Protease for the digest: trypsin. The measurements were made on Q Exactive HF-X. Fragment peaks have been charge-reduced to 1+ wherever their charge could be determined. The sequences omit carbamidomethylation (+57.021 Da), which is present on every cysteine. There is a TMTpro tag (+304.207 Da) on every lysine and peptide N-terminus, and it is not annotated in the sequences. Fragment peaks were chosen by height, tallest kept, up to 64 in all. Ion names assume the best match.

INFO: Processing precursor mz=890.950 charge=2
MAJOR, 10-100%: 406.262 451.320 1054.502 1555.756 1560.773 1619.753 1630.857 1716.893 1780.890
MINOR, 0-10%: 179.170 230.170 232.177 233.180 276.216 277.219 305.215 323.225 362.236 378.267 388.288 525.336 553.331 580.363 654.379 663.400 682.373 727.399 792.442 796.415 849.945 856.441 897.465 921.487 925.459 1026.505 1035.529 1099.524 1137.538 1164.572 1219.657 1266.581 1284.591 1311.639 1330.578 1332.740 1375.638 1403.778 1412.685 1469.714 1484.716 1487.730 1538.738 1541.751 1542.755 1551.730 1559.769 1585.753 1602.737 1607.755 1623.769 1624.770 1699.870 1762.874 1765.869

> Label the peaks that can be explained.
451.320 -> y(1), 580.363 -> y(2), 727.399 -> y(3), 856.441 -> y(4), 1099.524 -> y(6), 1375.638 -> y(8), 406.262 -> b(1), 553.331 -> b(2), 682.373 -> b(3), 796.415 -> b(4), 925.459 -> b(5), 1054.502 -> b(6), 1330.578 -> b(8), 663.400 -> y(3)-CH4SO, 792.442 -> y(4)-CH4SO, 921.487 -> y(5)-CH4SO, 1035.529 -> y(6)-CH4SO, 1164.572 -> y(7)-CH4SO, 1311.639 -> y(8)-CH4SO, 1137.538 -> b(7)-CH4SO, 1266.581 -> b(8)-CH4SO, 378.267 -> a(1), 525.336 -> a(2), 654.379 -> a(3), 897.465 -> a(5), 1026.505 -> a(6), 1780.890 -> p, 305.215 -> intact tag

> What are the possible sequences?
#1 TFENEEM[Oxidation]EK (very high, 99%)

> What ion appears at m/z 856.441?
What appears at m/z 856.441 is y(4), namely the last 4 residues (EMEK), charge 1+.

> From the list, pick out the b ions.
b1, b2, b3, b4, b5, b6 and b8.

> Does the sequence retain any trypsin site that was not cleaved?
It has none.